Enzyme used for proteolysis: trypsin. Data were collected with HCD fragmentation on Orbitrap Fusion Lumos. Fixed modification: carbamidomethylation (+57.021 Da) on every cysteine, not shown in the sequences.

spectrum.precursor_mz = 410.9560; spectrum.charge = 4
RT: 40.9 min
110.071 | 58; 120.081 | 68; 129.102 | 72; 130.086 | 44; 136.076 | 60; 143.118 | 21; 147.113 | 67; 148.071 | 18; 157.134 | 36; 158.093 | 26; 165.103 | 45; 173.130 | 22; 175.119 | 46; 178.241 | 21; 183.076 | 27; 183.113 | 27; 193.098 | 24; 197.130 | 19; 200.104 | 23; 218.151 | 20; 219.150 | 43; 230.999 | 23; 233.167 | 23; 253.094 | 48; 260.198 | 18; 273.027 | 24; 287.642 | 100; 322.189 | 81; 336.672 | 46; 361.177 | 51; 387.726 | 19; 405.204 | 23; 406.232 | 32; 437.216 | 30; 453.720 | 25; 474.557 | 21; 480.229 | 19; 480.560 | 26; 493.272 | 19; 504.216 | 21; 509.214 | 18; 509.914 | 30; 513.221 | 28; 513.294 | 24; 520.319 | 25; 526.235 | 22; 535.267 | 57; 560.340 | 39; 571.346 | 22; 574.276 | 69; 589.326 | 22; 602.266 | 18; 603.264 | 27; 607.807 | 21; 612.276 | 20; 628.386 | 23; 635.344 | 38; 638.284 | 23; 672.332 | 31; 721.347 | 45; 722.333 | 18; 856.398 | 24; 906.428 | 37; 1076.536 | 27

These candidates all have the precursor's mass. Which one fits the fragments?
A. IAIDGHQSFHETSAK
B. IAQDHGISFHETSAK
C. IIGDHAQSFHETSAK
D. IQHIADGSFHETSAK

Candidate B: IAQDHGISFHETSAK. Matched b and y ion counts: 9 for A, 11 for B, 9 for C and 9 for D.

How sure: 99%
Marked peaks:
mz,ion
110.071,imm. H
120.081,imm. F
129.102,y1-H2O
130.086,y1-NH3
147.113,y1
157.134,a2
218.151,y2
336.672,y6^2+
405.204,y11^3+
406.232,y4
453.720,y8^2+
509.914,y14^3+
535.267,y5
672.332,y6
906.428,y8
1076.536,y10